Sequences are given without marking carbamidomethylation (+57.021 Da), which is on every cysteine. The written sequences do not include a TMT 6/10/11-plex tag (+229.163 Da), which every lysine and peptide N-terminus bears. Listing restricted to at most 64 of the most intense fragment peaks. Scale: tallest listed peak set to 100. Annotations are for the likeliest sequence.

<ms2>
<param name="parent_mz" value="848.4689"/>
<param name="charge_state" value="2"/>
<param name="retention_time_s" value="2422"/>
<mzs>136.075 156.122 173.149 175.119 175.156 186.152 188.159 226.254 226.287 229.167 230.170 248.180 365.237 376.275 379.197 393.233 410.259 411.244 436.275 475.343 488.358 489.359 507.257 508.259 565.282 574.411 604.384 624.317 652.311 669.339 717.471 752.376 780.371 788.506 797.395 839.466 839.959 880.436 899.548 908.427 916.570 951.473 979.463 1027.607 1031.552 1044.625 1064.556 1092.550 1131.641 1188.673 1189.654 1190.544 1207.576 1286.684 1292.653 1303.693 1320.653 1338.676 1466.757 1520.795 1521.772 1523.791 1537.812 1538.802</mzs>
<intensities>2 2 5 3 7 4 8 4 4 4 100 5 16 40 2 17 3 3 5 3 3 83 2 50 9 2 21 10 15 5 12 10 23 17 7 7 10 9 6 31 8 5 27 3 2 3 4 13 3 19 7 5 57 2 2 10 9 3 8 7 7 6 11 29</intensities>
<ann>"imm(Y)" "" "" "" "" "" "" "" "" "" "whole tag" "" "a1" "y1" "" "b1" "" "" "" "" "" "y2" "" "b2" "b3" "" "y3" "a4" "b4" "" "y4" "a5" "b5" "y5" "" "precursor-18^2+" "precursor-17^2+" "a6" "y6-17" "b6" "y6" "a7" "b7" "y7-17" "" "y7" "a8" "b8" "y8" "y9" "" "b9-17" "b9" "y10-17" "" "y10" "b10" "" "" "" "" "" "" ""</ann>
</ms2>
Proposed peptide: YDGSQQALDLK (near certain)
Chemical formula: C69[13C]8H124N16[15N]2O24 | Monoisotopic mass: 1694.9245 Da | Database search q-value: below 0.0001 | Protein's organism: Homo sapiens | Neutral mass: 1694.923 Da | Residues the ladder does not order: none

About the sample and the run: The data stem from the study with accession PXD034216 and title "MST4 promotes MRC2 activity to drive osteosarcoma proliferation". The sample analysed here came from Homo sapiens. Sample conditions: strain: SaOS-2; material: osteosarcoma cells; tmt mix: MST4 overexpression and empty vector control, three replicates each. Protease: trypsin. Measured on Orbitrap Fusion (HCD).